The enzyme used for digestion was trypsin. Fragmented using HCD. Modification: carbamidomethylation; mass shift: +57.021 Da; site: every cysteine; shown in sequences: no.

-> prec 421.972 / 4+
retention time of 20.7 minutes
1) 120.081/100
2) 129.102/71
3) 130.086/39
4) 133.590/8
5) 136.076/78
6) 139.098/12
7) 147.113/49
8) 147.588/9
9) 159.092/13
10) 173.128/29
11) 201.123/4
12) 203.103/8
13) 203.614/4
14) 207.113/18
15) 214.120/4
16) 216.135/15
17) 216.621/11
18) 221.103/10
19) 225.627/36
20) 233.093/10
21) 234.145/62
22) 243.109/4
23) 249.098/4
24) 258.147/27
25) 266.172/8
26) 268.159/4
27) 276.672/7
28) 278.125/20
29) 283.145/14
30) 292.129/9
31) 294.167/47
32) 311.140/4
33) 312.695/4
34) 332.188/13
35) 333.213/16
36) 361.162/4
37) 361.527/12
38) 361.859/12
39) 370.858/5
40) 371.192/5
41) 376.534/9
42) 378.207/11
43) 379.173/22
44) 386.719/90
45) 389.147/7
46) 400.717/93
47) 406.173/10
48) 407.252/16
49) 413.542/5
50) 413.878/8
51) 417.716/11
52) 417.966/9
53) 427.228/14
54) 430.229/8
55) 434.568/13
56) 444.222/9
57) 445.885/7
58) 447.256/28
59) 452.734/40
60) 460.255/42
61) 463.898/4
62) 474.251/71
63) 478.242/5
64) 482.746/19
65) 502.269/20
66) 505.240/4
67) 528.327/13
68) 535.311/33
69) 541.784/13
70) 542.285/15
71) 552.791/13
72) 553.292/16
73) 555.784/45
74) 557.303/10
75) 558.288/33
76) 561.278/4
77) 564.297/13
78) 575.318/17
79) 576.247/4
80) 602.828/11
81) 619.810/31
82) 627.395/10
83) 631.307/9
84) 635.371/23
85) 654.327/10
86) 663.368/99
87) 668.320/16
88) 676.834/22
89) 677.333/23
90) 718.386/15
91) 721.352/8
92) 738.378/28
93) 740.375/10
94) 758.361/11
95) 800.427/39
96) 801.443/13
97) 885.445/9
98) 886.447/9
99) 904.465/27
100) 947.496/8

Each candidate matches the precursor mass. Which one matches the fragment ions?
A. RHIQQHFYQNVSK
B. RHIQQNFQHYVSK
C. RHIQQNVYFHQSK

A. Matched b and y fragment ions: 23 for A, 11 for B and 9 for C.

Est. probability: 99%
Assignments: 120.081 -> Imm-F | 129.102 -> y1-18 | 130.086 -> y1-17 | 136.076 -> Imm-Y | 147.113 -> y1 | 147.588 -> b2^2 | 214.120 -> int. NV | 216.135 -> y2-18 | 234.145 -> y2 | 243.109 -> int. QN | 266.172 -> a2 | 268.159 -> b4^2 | 283.145 -> int. FY-28 | 292.129 -> int. YQ | 294.167 -> b2 | 311.140 -> int. FY | 332.188 -> b5^2 | 333.213 -> y3 | 370.858 -> b8^3 | 371.192 -> b8^3 isotope | 400.717 -> b6^2 | 406.173 -> int. YQN | 407.252 -> b3 | 413.542 -> b9^3 | 417.716 -> p-17^4 | 417.966 -> p-17^4 isotope | 430.229 -> y4-17 | 447.256 -> y4 | 474.251 -> b7^2 | 505.240 -> int. YQNV | 535.311 -> b4 | 555.784 -> b8^2 | 557.303 -> y5-18 | 558.288 -> y5-17 | 575.318 -> y5 | 619.810 -> b9^2 | 631.307 -> y10-17^2 | 635.371 -> a5 | 663.368 -> b5 | 668.320 -> b10-17^2 | 676.834 -> b10^2 | 677.333 -> b10^2 isotope | 721.352 -> y6-17 | 738.378 -> y6 | 800.427 -> b6 | 885.445 -> y7 | 886.447 -> y7 isotope | 947.496 -> b7